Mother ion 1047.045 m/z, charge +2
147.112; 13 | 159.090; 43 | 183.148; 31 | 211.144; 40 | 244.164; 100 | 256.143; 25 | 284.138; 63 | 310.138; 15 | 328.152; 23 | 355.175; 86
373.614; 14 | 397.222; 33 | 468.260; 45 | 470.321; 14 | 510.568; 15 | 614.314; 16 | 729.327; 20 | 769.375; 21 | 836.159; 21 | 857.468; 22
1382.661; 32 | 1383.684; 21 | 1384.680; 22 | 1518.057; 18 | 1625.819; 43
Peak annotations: 147.112 y1 +K, 244.164 y2 +P, 857.468 y7, 1625.819 y14, 211.144 b2 +LP, 397.222 b3 +W, 468.260 b4 +A, 183.148 a2, 256.143 int. PW-CO, 284.138 int. PW, 310.138 int. PTE-H2O, 328.152 int. PTE, 355.175 int. PWA, 159.090 imm. W
Interpretation: LPWAPTEVNIDIKEQDPK
Estimated confidence: strong
Elemental formula: C95H149N23O30; Calculated monoisotopic mass: 2092.0841 Da; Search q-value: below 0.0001; Protein: Putative Nitrite oxidoreductase, cytochrome c containing membrane subunit (NITMOv2_3640, A0A0K2GHE3); Taxon: Nitrospira moscoviensis; Precursor neutral mass: 2092.075 Da

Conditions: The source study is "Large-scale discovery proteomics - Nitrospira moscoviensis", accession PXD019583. Sample from Nitrospira moscoviensis. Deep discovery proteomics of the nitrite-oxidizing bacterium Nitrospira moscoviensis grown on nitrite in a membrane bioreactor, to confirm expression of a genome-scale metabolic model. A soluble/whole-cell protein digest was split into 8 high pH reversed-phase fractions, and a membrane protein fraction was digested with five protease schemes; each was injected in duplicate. Conditions of this sample: run type: fraction series; strain: M-1; genome: NZ_CP011801.1; material: cells; medium: NOB mineral salts medium with nitrite; setting: membrane bioreactor, steady state; extract: soluble protein fraction, high pH reversed-phase fractionated; fraction: high pH fraction 6. Enzyme used for proteolysis: trypsin. The spectra were recorded on Q Exactive.